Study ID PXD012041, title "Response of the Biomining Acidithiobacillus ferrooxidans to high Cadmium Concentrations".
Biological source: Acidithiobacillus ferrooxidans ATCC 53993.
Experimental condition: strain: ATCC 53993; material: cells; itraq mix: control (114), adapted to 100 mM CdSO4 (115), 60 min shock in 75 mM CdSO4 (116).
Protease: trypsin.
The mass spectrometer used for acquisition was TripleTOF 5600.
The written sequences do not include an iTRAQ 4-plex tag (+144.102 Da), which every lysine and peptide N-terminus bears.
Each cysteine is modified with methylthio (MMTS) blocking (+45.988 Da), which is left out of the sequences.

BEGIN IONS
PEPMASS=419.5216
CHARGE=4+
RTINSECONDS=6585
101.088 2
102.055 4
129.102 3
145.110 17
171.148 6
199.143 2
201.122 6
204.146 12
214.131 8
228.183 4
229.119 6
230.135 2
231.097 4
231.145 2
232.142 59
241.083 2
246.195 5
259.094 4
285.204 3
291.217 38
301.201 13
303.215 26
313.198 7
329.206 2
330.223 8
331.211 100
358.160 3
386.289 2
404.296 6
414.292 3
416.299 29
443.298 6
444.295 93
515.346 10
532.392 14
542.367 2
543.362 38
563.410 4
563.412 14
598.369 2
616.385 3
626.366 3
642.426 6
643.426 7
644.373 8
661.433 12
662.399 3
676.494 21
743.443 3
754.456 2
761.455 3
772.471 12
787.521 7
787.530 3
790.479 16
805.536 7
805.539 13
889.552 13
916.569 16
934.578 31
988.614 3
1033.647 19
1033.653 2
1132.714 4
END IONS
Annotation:
291.217,y1 +K
563.412,y2 +K
676.494,y3 +L
805.539,y4 +E
934.578,y5 +E
1033.647,y6 +V
1132.714,y7 +V
232.142,b1 +S
331.211,b2 +V
444.295,b3 +I
543.362,b4 +V
642.426,b5 +V
787.530,y4-H2O
916.569,y5-H2O
313.198,b2-H2O
204.146,a1
303.215,a2
416.299,a3
171.148,int VV-CO
199.143,int VV
201.122,int VE-CO
229.119,int VE
231.097,int EE-CO
241.083,int EE-H2O
259.094,int EE
358.160,int VEE
386.289,int LK
644.373,int EELK
102.055,imm. E
145.110,cleaved tag
Top hit: SVIVVVEELKK (99%)
Modifications: only the fixed ones | Intensity explained: 75% | Cleavages seen: 10 of 10 | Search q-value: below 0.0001 | Species: Acidithiobacillus ferrooxidans | Observed mass: 1674.057 Da